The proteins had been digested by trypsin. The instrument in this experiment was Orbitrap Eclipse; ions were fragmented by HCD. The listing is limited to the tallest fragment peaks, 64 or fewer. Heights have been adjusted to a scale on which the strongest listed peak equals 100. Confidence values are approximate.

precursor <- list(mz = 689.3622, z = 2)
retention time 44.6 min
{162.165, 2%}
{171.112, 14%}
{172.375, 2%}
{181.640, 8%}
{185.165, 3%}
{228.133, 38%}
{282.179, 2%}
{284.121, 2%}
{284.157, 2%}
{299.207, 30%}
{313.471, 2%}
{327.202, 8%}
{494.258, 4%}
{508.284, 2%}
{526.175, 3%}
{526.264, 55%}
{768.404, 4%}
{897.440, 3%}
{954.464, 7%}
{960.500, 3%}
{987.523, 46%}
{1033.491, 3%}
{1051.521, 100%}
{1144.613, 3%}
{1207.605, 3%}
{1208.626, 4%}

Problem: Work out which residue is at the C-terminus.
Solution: R, that is, arginine.

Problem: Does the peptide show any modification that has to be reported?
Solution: Yes, specifically oxidation on M9.

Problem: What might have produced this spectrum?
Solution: AVGVPGELM[+15.9949]GLYR
Est. probability: 0.99
Runners-up: -

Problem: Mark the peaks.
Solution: 508.284 y4 | 768.404 y6 | 897.440 y7 | 954.464 y8 | 1051.521 y9 | 526.264 y9++ | 1207.605 y11 | 171.112 b2 | 228.133 b3 | 327.202 b4 | 987.523 y9-CH4SO | 299.207 a4 | 284.121 int(PGE)